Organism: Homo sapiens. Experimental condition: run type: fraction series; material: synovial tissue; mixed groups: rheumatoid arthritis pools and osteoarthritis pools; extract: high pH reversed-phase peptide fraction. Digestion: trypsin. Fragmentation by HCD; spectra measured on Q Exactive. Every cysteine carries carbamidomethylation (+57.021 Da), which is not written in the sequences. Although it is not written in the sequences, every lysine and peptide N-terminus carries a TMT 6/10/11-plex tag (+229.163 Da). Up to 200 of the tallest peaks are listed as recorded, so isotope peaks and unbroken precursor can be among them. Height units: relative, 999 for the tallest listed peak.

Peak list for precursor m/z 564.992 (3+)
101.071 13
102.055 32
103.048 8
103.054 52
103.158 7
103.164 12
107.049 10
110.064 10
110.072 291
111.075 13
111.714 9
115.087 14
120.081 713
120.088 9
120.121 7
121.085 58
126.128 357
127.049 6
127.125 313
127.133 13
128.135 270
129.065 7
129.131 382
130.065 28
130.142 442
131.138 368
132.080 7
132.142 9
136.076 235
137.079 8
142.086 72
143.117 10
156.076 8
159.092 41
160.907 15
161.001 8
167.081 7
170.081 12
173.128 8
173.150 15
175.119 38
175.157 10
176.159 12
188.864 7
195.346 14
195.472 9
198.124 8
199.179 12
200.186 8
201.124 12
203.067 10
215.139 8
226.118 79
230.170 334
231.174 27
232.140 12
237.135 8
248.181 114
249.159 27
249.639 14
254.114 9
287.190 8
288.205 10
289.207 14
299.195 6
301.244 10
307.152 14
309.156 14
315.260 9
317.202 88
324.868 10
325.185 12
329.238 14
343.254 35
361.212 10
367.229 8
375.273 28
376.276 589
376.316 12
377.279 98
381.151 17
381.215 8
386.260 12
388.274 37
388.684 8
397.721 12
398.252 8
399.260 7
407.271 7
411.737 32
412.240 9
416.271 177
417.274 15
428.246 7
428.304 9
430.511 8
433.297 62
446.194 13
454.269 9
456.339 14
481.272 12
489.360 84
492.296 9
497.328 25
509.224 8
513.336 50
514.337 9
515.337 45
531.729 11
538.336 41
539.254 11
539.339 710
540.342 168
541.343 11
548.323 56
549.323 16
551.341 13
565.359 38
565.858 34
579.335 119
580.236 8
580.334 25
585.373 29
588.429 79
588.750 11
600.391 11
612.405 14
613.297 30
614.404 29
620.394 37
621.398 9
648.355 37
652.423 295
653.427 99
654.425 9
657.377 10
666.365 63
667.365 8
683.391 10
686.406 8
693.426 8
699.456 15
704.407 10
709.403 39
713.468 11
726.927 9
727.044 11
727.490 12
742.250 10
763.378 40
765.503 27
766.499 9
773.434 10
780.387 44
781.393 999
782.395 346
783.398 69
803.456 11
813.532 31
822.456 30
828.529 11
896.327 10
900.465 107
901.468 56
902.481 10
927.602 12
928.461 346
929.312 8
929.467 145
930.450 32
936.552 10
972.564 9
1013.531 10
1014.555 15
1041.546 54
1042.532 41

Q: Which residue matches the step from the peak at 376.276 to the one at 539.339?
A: Gap of 163.063 observed, consistent with residue mass 163.063 for tyrosine (Y).

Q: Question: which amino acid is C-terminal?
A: K (lysine).

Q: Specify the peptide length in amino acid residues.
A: The peptide has 10 residues.

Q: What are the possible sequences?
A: SVYSDFLLYK
Estimated confidence: 0.99

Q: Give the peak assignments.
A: 376.276 = y1 | 539.339 = y2 | 652.423 = y3 | 765.503 = y4 | 317.202 = b1 | 416.271 = b2 | 579.335 = b3 | 666.365 = b4 | 781.393 = b5 | 928.461 = b6 | 1041.546 = b7 | 648.355 = b4-H2O | 763.378 = b5-H2O | 289.207 = a1 | 388.274 = a2 | 551.341 = a3 | 900.465 = a6 | 203.067 = SD internal | 120.081 = imm. F | 136.076 = imm. Y | 230.170 = tag ion | 126.128 = tag reporter | 127.125 = tag reporter | 127.133 = tag reporter | 128.135 = tag reporter | 129.131 = tag reporter | 130.142 = tag reporter | 131.138 = tag reporter | 121.085 = imm. F M+1 | 132.142 = tag reporter M+1 | 137.079 = imm. Y M+1 | 231.174 = tag ion M+1 | 377.279 = y1 M+1 | 417.274 = b2 M+1 | 540.342 = y2 M+1 | 541.343 = y2 M+2 | 580.334 = b3 M+1 | 653.427 = y3 M+1 | 654.425 = y3 M+2 | 667.365 = b4 M+1 | 782.395 = b5 M+1 | 783.398 = b5 M+2 | 901.468 = a6 M+1 | 929.467 = b6 M+1

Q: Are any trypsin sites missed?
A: Missed cleavages: none.